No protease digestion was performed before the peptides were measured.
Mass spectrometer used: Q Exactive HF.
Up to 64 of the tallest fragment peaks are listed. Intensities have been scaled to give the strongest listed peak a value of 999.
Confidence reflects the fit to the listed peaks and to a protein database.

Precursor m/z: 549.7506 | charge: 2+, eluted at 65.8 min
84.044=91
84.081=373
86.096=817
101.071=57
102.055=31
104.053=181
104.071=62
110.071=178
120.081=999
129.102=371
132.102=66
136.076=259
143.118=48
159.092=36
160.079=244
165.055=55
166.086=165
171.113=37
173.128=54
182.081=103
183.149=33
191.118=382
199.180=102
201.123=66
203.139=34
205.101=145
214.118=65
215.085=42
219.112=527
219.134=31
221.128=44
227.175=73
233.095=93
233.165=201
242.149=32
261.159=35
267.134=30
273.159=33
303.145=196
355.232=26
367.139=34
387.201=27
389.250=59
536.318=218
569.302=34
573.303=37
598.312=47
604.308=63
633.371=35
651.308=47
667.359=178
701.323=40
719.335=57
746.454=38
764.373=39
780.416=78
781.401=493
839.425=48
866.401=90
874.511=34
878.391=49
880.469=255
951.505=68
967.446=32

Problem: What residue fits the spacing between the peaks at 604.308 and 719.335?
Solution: A residue mass of 115.027, that of aspartate (D), matches the observed gap of 115.027.

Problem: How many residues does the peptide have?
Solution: 9 amino acid residues.

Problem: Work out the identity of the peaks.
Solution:
mz,ion
166.086,y1 +F
303.145,y2 +H
604.308,y5 +STI
719.335,y6 +D
866.401,y7 +F
967.446,y8 +T
233.095,b2 +MT
701.323,y6-H2O
215.085,b2-H2O
205.101,a2
86.096,imm(L/I)
104.053,imm(M)
110.071,imm(H)
120.081,imm(F)

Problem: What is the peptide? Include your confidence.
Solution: MTFDSTIHF - 0.99
Likely co-fragmented peptide: FAVNMFRTL/2 at m/z 549.79, with y1 132.102, b2 219.112, y3 389.250, y4 536.318, y5 667.359, y6 781.401, y7 880.469, y8 951.505